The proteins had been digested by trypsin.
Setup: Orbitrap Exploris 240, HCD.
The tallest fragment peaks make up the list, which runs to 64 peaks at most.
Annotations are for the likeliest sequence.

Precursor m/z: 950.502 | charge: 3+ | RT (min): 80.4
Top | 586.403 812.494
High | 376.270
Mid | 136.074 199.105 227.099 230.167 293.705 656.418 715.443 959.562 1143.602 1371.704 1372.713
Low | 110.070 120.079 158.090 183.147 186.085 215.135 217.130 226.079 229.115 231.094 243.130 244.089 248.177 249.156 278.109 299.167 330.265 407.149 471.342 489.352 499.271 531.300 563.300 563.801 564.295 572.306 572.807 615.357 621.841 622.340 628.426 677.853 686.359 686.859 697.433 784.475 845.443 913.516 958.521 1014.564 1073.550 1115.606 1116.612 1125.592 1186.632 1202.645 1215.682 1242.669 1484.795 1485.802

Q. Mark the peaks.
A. y1 = 376.270; y2 = 489.352; y3 = 586.403; y3^2 = 293.705; y4 = 715.443; y5 = 812.494; y6 = 959.562; y8 = 1202.645; b2 = 186.085; b3 = 299.167; b4 = 656.418; b5 = 784.475; b6 = 913.516; b7 = 1014.564; b8 = 1143.602; b8^2 = 572.306; b9 = 1242.669; b9^2 = 621.841; b10 = 1371.704; b10^2 = 686.359; b11 = 1484.795; y2-H2O = 471.342; y4-H2O = 697.433; y12-NH3^2 = 845.443; b7-NH3^2 = 499.271; b8-H2O = 1125.592; b8-H2O^2 = 563.300; a2 = 158.090; a4 = 628.426; a8 = 1115.606; int. PE-CO = 199.105; int. EL-CO = 215.135; int. NE-H2O = 226.079; int. PE = 227.099; int. EV = 229.115; int. ET = 231.094; int. EL = 243.130; int. NE = 244.089; int. YN = 278.109; int. YNE = 407.149; int. K[TMT6plex]QE = 615.357; immonium F = 120.079; immonium Y = 136.074; cleaved tag = 230.167; b8-H2O^2 13C = 563.801; b8^2 13C = 572.807; b9^2 13C = 622.340; b10 13C = 1372.713; b11 13C = 1485.802

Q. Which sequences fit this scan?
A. NALK[TMT6plex]QETEVELYNEFPEPIK[TMT6plex], 0.99